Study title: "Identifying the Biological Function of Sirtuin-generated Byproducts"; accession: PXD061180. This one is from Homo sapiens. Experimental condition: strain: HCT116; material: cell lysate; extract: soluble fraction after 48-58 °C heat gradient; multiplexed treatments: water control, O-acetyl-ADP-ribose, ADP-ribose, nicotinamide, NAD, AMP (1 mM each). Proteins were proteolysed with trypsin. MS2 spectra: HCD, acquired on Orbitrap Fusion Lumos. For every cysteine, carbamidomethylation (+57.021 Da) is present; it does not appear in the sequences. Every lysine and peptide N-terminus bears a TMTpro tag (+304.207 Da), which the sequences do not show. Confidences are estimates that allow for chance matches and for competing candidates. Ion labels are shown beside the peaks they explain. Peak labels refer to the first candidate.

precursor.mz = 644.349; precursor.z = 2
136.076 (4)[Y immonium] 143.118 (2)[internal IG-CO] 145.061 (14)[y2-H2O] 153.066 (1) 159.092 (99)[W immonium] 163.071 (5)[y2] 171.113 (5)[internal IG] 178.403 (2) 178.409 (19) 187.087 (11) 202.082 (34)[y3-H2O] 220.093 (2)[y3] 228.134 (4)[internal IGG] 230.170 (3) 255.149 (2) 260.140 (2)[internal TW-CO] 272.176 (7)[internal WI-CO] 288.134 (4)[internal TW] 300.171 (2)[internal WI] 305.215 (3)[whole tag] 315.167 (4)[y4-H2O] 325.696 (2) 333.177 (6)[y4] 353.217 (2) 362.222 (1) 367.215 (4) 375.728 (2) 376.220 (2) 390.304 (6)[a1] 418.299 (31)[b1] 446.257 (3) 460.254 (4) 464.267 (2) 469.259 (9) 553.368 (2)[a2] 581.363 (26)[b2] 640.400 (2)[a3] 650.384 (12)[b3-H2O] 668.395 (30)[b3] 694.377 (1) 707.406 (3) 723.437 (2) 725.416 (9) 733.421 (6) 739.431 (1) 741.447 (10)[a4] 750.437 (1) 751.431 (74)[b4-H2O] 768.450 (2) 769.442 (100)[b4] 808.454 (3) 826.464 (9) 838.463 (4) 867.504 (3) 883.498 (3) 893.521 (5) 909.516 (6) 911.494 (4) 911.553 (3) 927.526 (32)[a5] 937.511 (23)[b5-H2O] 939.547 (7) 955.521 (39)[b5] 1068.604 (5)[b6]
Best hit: LYSTWIGGS
Estimated confidence: 0.99
Modifications: only the fixed ones; Elemental formula: C54[13C]7H91N11[15N]2O17; Calculated monoisotopic mass: 1286.6831 Da; Bond coverage: 7 of 8; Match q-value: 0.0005